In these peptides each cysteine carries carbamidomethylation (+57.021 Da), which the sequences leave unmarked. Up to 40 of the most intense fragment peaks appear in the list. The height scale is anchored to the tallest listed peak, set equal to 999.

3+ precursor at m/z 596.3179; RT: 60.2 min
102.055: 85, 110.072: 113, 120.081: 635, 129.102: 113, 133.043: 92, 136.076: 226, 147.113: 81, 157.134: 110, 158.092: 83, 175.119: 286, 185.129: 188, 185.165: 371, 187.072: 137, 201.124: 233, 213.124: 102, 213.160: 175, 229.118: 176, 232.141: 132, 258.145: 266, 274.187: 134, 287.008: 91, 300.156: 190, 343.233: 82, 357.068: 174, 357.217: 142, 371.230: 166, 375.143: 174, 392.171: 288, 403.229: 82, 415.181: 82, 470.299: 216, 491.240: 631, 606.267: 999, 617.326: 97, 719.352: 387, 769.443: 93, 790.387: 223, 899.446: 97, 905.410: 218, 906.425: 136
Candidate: VLSGLIADLDALDVCGR (near certain, 99%)
Mods: only the fixed ones
Precursor mass error: +1.3 ppm
Source protein: BAG family molecular chaperone regulator 5 (BAG5, Q9UL15)
Residues: 219-235
Precursor neutral mass: 1785.932 Da
Residues the ladder does not order: V1-L2, S3-G4, I6-D8
Labelled peaks:
102.055: 85 unassigned, 110.072: 113 unassigned, 120.081: 635 unassigned, 129.102: 113 unassigned, 133.043: 92 imm C(cam), 136.076: 226 unassigned, 147.113: 81 unassigned, 157.134: 110 IA-CO internal, 158.092: 83 y1-NH3, 175.119: 286 y1, 185.129: 188 IA internal, 185.165: 371 a2, 187.072: 137 AD internal, 201.124: 233 LS internal, 213.124: 102 unassigned, 213.160: 175 b2, 229.118: 176 DL internal, 232.141: 132 y2, 258.145: 266 LSG internal, 274.187: 134 unassigned, 287.008: 91 unassigned, 300.156: 190 IAD internal, 343.233: 82 unassigned, 357.068: 174 unassigned, 357.217: 142 b4, 371.230: 166 LSGL internal, 375.143: 174 y3-NH3, 392.171: 288 y3, 403.229: 82 unassigned, 415.181: 82 ADLD internal, 470.299: 216 b5, 491.240: 631 y4, 606.267: 999 y5, 617.326: 97 unassigned, 719.352: 387 y6, 769.443: 93 b8, 790.387: 223 y7, 899.446: 97 unassigned, 905.410: 218 y8, 906.425: 136 unassigned

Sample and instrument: The sample was taken from Homo sapiens. The sample: material: ejaculated spermatozoa. Ion dissociation was performed by HCD.